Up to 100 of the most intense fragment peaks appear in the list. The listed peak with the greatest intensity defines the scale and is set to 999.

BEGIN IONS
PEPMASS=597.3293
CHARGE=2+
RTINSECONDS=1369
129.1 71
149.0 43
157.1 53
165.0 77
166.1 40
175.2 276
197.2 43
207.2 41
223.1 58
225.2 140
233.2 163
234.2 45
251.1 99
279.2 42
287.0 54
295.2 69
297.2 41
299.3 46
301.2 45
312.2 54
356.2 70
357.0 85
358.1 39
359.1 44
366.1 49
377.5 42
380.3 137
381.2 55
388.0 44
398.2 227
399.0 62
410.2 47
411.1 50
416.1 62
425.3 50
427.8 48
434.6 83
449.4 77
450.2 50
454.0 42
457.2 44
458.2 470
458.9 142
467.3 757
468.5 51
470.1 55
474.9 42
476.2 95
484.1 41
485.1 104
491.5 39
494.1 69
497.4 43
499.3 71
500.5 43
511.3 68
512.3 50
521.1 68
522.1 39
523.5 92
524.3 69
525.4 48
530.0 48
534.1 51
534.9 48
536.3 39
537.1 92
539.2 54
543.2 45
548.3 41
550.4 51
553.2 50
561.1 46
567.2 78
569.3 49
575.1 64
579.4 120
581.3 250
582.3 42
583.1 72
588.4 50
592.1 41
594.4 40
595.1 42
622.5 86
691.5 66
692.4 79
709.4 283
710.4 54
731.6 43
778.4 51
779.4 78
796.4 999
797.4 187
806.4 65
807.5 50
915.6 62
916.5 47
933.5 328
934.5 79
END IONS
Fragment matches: 175.2: y1 +R, 312.2: y2 +H, 581.3: y5 +GLV, 709.4: y6 +Q, 796.4: y7 +S, 933.5: y8 +H, 467.3: y8^2+, 398.2: b3 +FLH, 485.1: b4 +S, 157.1: y1-H2O, 692.4: y6-NH3, 778.4: y7-H2O, 779.4: y7-NH3, 458.2: y8-H2O^2+, 380.3: b3-H2O, 233.2: a2, 457.2: a4, 399.0: b3 iso1, 582.3: y5 iso1, 710.4: y6 iso1, 797.4: y7 iso1, 934.5: y8 iso1
Shortlist: {"FLHSQGLVHR": "99%"}
Elemental formula: C54H84N18O13; Calculated mass: 1192.6465 Da; Precursor error: -2.1 ppm; Matched intensity: 51%; From protein: Dual serine/threonine and tyrosine protein kinase (DSTYK, Q6XUX3); Position in protein: 767-776; Species: Homo sapiens

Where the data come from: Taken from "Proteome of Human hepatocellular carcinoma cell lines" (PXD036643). The sample was sourced from Homo sapiens. Conditions of this sample: run type: fraction series; strain: HCCLM3; material: cultured cells; health: hepatocellular carcinoma; medium: DMEM with 10% fetal bovine serum; extract: whole-cell lysate tryptic peptides, high-pH reversed-phase fractionated; fraction: 6. The protease used was trypsin. The instrument in this experiment was Q Exactive HF; ions were fragmented by HCD. MS2 resolution: low (0.5 m/z tolerance).